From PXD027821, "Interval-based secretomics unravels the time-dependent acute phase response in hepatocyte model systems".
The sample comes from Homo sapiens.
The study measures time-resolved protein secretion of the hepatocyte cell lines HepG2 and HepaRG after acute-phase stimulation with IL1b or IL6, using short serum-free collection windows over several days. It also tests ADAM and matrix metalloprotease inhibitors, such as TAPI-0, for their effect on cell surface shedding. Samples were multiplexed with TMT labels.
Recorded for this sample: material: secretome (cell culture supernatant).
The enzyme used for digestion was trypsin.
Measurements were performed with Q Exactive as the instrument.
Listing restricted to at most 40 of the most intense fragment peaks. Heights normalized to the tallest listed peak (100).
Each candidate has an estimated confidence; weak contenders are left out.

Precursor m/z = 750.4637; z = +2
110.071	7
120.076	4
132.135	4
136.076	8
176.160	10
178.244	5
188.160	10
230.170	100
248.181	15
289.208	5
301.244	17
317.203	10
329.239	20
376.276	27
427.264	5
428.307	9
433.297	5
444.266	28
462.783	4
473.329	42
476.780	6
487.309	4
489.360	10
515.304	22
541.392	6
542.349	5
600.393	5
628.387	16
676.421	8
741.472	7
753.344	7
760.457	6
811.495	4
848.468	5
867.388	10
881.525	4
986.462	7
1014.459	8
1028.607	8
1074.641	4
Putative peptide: [TMT6plex]-VDALLSAQPK[TMT6plex]
Assignment confidence: 99%
Modifications: a TMT 6/10/11-plex tag on the N-terminus and a TMT 6/10/11-plex tag on K10
Bond coverage: 7 of 9
Source protein: UDP-glucose:glycoprotein glucosyltransferase 1 (UGGT1, Q9NYU2)
Taxon: Homo sapiens
Labelled peaks: 376.28 is y1 | 473.33 is y2 | 329.24 is b1 | 444.27 is b2 | 515.30 is b3 | 628.39 is b4 | 741.47 is b5 | 881.53 is b7-18 | 301.24 is a1 | 487.31 is a3 | 600.39 is a4 | 230.17 is whole tag